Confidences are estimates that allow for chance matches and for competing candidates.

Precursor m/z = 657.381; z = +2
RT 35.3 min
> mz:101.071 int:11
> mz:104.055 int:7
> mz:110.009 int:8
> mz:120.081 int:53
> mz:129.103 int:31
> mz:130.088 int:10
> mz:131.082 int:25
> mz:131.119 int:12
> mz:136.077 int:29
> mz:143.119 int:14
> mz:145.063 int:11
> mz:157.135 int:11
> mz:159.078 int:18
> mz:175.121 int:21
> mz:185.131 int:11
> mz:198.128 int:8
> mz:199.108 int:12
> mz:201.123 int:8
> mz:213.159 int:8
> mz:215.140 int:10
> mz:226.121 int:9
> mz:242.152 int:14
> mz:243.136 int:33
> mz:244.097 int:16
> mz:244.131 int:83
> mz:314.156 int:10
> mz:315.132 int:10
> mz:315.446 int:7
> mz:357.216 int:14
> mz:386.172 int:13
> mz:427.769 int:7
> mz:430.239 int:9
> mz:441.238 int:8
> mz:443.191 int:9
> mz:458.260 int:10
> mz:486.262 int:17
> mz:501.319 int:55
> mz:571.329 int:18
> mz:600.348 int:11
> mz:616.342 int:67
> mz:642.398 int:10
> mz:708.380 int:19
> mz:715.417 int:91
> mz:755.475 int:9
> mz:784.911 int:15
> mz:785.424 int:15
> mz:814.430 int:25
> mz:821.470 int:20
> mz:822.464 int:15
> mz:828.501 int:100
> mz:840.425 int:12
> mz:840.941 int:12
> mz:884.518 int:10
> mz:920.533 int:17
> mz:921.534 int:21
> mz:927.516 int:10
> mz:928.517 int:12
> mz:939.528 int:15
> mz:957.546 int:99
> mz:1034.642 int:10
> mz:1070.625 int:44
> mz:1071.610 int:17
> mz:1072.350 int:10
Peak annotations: 828.501 y8; 957.546 y9; 715.417 y7; 244.131 b3; 616.342 y6; 501.319 y5; 1070.625 y10; 243.136 LE internal; 175.121 y1; 486.262 b5; 244.097 DAG internal; 939.528 y9-H2O; 357.216 b4; 145.063 b2; 215.140 LE-CO internal; 226.121 b3-H2O
Proposed sequence: SGVLELVDAGVVR - high, 99%
PTMs: none | Molecular formula: C57H100N16O19 | Calculated mass: 1312.7351 Da | Explained intensity: 51% | Bonds covered: 8 of 12 | Source protein: Crossover junction endodeoxyribonuclease RuvC (ruvC, A0A4P6HVA8) | Order taken from the database: S1-G2, A9-V12

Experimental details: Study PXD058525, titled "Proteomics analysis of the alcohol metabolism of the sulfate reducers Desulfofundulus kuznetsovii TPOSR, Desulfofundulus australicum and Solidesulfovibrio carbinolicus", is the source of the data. Sample conditions: material: cells; genotype: wild type; treatment: electron donor: methanol; dose: 20 mM; medium: sulfate basal medium with cobalt and vitamin B12; time: mid-exponential phase. The protease here was trypsin. Measured on Orbitrap Exploris 480 (HCD).